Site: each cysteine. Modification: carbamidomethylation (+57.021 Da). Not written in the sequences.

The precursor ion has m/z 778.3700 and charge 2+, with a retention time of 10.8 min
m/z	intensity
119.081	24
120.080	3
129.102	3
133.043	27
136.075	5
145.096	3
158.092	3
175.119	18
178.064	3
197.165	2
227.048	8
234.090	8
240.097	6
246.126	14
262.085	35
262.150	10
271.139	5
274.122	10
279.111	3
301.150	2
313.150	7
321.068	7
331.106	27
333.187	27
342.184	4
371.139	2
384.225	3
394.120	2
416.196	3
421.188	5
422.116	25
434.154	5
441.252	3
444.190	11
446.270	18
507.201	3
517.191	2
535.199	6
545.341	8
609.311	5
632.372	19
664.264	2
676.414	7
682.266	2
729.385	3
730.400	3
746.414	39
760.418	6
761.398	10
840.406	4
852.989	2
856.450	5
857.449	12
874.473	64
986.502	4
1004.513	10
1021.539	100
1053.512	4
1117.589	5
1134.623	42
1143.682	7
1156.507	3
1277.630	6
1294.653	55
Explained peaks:
1021.539 y9+
874.473 y8+
1294.653 y11+
1134.623 y10+
746.414 y7+
262.085 b2+
333.187 y3+
133.043 imm. C(cam)
422.116 b3+
632.372 y6+
446.270 y4+
175.119 y1+
246.126 internal CL-CO
857.449 y8-NH3+
1004.513 y9-NH3+
274.122 internal CL
262.150 y2+
545.341 y5+
234.090 a2+
321.068 internal CC
1277.630 y11-NH3+
535.199 b4+
434.154 internal CCL
421.188 internal CLF
1117.589 y10-NH3+
120.080 imm. F
507.201 a4+
729.385 y7-NH3+
158.092 y1-NH3+
517.191 b4-H2O+
394.120 a3+
682.266 b5+
301.150 internal NSV
Plausible peptides:
  TCCLFQNSVIASR, 0.99
Modified residues: only the fixed ones
Precursor mass error: -1.8 ppm
Intensity explained: 77%
Neutral mass: 1554.725 Da
Residues whose order the peaks leave open: T1-C2

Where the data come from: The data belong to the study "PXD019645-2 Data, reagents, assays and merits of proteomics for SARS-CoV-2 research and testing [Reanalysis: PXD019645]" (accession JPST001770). Peptides were generated by digestion with trypsin. MS used: Orbitrap Fusion Lumos.